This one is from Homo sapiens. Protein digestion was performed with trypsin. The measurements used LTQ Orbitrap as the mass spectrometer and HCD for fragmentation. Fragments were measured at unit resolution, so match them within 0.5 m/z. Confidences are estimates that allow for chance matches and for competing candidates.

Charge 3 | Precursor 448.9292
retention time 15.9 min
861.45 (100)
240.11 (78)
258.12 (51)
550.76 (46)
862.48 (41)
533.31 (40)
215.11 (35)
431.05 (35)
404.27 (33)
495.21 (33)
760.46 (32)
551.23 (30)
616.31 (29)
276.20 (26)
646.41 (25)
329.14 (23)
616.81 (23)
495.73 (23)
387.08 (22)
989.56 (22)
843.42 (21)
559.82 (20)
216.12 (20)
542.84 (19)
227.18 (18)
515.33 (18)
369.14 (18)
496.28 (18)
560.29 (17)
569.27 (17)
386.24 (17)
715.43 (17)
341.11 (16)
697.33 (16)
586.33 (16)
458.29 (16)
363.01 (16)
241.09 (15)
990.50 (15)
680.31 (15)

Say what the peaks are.
y_2+ (276.20), y_3+ (404.27), y_4+ (533.31), y_5+ (646.41), y_6+ (760.46), y_7+ (861.45), y_7++ (431.05), y_8+ (989.56), y_8++ (495.21), y_9++ (559.82), y_10++ (616.31), b_2+ (227.18), y_2-H2O+ (258.12), y_3-H2O+ (386.24), y_4-H2O+ (515.33), y_7+ 13C (862.48), y_8+ 13C (990.50)

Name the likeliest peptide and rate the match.
1. LLEKTNLEKEK, 0.99

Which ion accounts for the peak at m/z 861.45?
The signal at m/z 861.45 is annotated y_7+: the last 7 residues (TNLEKEK), charge 1+.